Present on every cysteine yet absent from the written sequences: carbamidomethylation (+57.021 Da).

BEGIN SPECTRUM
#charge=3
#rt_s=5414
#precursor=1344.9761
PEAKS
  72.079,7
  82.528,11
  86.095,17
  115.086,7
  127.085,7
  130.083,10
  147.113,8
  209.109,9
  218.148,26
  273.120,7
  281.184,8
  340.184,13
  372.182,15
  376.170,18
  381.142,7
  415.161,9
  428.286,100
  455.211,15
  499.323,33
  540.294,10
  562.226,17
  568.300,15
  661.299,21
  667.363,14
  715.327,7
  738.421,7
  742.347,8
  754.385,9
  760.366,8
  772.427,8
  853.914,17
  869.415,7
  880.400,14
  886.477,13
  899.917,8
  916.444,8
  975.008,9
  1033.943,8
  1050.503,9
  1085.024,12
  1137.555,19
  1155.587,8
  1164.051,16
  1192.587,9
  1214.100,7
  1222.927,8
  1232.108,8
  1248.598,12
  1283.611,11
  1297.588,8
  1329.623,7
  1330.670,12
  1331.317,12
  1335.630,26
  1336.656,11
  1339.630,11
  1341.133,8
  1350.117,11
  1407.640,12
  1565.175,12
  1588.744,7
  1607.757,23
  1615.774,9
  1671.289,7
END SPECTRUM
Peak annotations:
- 147.11: y1
- 218.15: y2
- 428.29: y4
- 499.32: y5
- 772.43: y7
- 886.48: y8
- 1248.60: y11
- 1335.63: y12
- 1607.76: y15
- 853.91: y16++
- 1137.56: y21++
- 415.16: b4
- 562.23: b5
- 661.30: b6
- 760.37: b7
- 916.44: b9
- 880.40: b15++
- 1164.05: b20++
- 1214.10: y22-H2O++
- 742.35: b7-H2O
- 1407.64: b13-H2O
- 1341.13: b24-NH3++
- 273.12: internal SNA
- 340.18: internal PEL
- 376.17: internal PMF
- 455.21: internal PELD
- 667.36: internal PELDIV
- 72.08: immonium V
- 86.10: immonium L/I
Call: DAPMFVVGVNEHEYK(+43.01)PELDIVSNASCTTNCLAPLAK, 35%

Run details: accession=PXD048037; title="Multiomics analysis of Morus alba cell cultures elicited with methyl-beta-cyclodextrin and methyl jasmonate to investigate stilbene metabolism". Source species: Morus alba. The sample: material: suspension culture cells; extract: total protein, phenol extraction, tryptic digest. Proteins were proteolysed with trypsin. Instrument: 6550 iFunnel Q-TOF LC/MS, CID.